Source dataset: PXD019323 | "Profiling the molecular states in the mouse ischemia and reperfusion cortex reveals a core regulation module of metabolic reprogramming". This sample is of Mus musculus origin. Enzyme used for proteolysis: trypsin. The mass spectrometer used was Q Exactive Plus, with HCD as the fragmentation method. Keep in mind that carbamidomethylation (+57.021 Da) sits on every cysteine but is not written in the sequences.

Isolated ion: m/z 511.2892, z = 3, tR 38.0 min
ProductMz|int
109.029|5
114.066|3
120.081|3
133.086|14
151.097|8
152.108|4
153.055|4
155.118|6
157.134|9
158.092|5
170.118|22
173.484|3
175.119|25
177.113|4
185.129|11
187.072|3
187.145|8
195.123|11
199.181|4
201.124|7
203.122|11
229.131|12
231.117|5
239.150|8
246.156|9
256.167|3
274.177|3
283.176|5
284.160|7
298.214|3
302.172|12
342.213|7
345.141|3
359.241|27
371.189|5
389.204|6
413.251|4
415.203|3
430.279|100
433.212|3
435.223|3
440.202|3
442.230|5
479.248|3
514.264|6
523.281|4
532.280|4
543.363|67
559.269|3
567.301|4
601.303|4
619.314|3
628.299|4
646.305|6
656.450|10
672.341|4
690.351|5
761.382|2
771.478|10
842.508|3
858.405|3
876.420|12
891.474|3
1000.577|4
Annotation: internal-IA-CO = 157.134, y1-NH3 = 158.092, y1 = 175.119, internal-IA = 185.129, internal-AD = 187.072, a2 = 203.122, y2-NH3 = 229.131, b2 = 231.117, y2 = 246.156, internal-ALA = 256.167, internal-SK[+86.0368]-CO = 274.177, internal-SK[+86.0368]-H2O = 284.160, internal-IIA = 298.214, internal-SK[+86.0368] = 302.172, y3-NH3 = 342.213, internal-SAAD = 345.141, y3 = 359.241, internal-SK[+86.0368]S = 389.204, y4-NH3 = 413.251, internal-MSK[+86.0368]-H2O = 415.203, y4 = 430.279, internal-MSK[+86.0368] = 433.212, b4 = 532.280, y5 = 543.363, b5-H2O = 601.303, b5 = 619.314, y6 = 656.450, b6-H2O = 672.341, b6 = 690.351, b7 = 761.382, y7 = 771.478, y8 = 842.508, b8-H2O = 858.405, b8 = 876.420, y10 = 1000.577
Potential peptides: {"VMSK[+86.0368]SAADIIALAR": 0.90}
Modified residues: hydroxyisobutyrylation on K4
Chemical formula: C66H118N18O21S
Calculated mass: 1530.8440 Da
Bonds covered: 11 of 13
Order taken from the database: V1-M2, S3-K4